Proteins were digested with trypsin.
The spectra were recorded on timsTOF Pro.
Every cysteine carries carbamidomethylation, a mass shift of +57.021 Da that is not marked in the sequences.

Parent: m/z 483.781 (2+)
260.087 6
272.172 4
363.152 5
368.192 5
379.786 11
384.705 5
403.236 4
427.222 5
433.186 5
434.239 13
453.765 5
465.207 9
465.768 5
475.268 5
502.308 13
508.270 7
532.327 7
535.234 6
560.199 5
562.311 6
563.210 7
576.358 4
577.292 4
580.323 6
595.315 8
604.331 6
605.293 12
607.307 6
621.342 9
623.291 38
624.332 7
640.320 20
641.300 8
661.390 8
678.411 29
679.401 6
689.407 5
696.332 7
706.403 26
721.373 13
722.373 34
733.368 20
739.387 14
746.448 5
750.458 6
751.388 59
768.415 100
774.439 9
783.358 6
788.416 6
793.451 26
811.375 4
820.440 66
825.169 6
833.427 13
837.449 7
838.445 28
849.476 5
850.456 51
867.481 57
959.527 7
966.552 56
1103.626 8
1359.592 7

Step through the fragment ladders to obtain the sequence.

The precursor's neutral mass is 965.547 Da, given m/z 483.781 and charge 2+.

The y-ion series, read from the C-terminus, with a start of 19.018 (water plus a proton):
y? 621.342: +602.324 = a gap (residues unknown)
y? 768.415: +147.073 = F
y? 867.481: +99.066 = V
MH+ minus the last y ion: 99.07 = V

The b-ion series, read from the N-terminus, with a start of 1.007 (one proton):
b? 502.308: +501.301 = a gap (residues unknown)
b? 706.403: +204.095 = a gap (could be F + G, in either order)
b? 820.440: +114.037 = N
From the end of the b ladder to the whole peptide (MH+, less water): 128.10 = K

b 502.308 plus y 621.342 differs from the neutral mass plus two protons by 156.09 = R

The steps fix VVFR{204.095}NK, where a mass stands for residues that they leave open.

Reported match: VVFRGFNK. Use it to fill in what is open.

The gap of 204.095 is GF, calculated 204.090.
Calculated mass 965.545 Da; observed 965.547 Da.

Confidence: very strong
What each peak is: 621.342 (y5); 768.415 (y6 +F); 384.705 (y6^2+); 867.481 (y7 +V); 434.239 (y7^2+); 502.308 (b4); 706.403 (b6 +GF); 820.440 (b7 +N); 604.331 (y5-17); 751.388 (y6-17); 850.456 (y7-17); 475.268 (precursor-17^2+)